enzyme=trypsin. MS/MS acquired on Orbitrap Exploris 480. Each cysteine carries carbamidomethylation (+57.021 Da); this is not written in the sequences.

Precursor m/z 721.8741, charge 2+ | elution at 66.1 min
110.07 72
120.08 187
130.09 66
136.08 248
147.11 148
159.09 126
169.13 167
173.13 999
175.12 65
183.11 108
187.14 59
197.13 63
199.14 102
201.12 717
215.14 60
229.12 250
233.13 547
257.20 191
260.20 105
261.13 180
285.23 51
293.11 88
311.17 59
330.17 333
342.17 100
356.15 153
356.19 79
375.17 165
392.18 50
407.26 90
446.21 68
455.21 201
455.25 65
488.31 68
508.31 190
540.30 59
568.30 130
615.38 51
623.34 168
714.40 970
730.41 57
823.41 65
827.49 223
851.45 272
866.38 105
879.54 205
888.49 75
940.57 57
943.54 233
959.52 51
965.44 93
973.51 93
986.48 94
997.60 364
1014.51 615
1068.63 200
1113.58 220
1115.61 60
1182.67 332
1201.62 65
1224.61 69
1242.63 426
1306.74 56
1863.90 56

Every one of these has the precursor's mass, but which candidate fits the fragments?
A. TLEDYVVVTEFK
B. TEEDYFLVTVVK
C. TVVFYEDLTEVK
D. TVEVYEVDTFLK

TVEVYEVDTFLK (D).

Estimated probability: 0.99
Ions assigned:
m/z 120.08: imm F
m/z 130.09: y1-NH3
m/z 136.08: imm Y
m/z 147.11: y1
m/z 173.13: a2
m/z 183.11: b2-H2O
m/z 201.12: b2
m/z 229.12: int(VE)
m/z 260.20: y2
m/z 293.11: int(YE)
m/z 330.17: b3
m/z 392.18: int(EVY)
m/z 407.26: y3
m/z 508.31: y4
m/z 623.34: y5
m/z 851.45: y7
m/z 1014.51: y8
m/z 1113.58: y9
m/z 1224.61: y10-H2O
m/z 1242.63: y10